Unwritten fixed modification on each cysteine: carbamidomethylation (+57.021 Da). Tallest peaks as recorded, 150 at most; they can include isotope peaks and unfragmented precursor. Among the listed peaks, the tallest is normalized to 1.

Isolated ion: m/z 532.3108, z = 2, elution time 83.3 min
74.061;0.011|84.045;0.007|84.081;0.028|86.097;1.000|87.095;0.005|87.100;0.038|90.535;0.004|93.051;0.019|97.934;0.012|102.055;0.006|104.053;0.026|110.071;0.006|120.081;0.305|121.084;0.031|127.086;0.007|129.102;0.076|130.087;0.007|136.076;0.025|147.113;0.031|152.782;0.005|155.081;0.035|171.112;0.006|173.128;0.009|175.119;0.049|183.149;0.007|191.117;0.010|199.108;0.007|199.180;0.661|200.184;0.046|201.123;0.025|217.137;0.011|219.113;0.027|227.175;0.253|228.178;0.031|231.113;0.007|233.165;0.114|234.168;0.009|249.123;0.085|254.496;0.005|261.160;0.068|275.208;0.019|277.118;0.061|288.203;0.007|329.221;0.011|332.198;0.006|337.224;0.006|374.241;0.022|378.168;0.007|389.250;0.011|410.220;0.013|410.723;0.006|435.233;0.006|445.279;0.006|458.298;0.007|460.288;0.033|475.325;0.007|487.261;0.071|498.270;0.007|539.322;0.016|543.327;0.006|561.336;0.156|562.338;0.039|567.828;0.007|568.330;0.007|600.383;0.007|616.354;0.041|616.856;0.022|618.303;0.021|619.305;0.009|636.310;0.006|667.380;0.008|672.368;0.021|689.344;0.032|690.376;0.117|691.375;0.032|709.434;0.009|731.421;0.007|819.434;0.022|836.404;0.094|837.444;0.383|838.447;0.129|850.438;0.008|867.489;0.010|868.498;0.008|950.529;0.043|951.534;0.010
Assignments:
- y1 +R, 175.119
- y2 +L, 288.203
- y3 +T, 389.250
- y4 +A, 460.288
- y5 +T, 561.336
- y6 +E, 690.376
- y7 +F, 837.444
- y8 +L, 950.529
- b2 +IL, 227.175
- b3 +F, 374.241
- y5-H2O, 543.327
- y6-H2O, 672.368
- y7-H2O, 819.434
- y7-H2O 2+, 410.220
- a2, 199.180
- internal LF-CO, 233.165
- internal FE-CO, 249.123
- internal LF, 261.160
- internal FE, 277.118
- internal FET, 378.168
- Imm-T, 74.061
- Imm-E-H2O, 84.045
- Imm-L/I, 86.097
- Imm-E, 102.055
- Imm-F, 120.081
- Imm-L/I M+1, 87.100
- Imm-F M+1, 121.084
- a2 M+1, 200.184
- b2 M+1, 228.178
- internal LF-CO M+1, 234.168
- y7-H2O 2+ M+1, 410.723
- y5 M+1, 562.338
- y6 M+1, 691.375
- y7 M+1, 838.447
- y8 M+1, 951.534
Proposed sequence: ILFETATLR (almost certain, 99%)
Chemical formula: C49H82N12O14
Theoretical neutral mass: 1062.6073 Da
Precursor mass error: -0.3 ppm
Explained intensity: 82%
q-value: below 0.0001
From protein: Histidine kinase/HSP90-like ATPase domain-containing protein (NEMVEDRAFT_v1g181671, A7RT97)
Location: 733-741
Taxon: Nematostella vectensis
Residues the ladder does not order: none

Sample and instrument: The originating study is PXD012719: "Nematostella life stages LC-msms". Sample from Nematostella vectensis. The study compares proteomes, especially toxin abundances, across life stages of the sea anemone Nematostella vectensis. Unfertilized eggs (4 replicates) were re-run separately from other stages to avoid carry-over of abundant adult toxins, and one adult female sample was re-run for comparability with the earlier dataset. The protease used was trypsin. Data were collected with HCD fragmentation on Q Exactive.